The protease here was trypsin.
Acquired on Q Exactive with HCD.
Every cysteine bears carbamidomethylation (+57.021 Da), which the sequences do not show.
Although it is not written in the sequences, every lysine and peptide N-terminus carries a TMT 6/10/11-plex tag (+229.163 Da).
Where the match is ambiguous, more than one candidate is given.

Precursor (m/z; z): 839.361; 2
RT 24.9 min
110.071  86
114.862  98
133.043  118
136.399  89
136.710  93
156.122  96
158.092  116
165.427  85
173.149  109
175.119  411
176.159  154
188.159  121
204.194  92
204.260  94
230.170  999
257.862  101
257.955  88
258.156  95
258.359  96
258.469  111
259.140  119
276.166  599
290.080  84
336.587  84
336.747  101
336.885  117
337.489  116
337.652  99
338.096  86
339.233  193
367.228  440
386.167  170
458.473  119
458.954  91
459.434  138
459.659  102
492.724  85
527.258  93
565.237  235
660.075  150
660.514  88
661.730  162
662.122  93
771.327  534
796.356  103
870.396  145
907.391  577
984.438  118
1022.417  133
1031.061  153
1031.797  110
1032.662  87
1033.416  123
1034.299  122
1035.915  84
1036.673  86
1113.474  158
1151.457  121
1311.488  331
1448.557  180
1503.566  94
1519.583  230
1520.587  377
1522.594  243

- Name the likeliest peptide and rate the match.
  HCEDVNECETR
Estimated confidence: 0.99
Other possibilities: -

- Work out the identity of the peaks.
  110.071 = H immonium, 133.043 = C(cam) immonium, 158.092 = y1-17, 175.119 = y1, 230.170 = whole tag, 258.156 = y2-18, 259.140 = y2-17, 276.166 = y2, 290.080 = int(CE), 339.233 = a1, 367.228 = b1, 492.724 = b6^2, 527.258 = b2, 565.237 = y4, 771.327 = b4, 870.396 = b5, 907.391 = y7, 984.438 = b6, 1022.417 = y8, 1113.474 = b7, 1151.457 = y9, 1311.488 = y10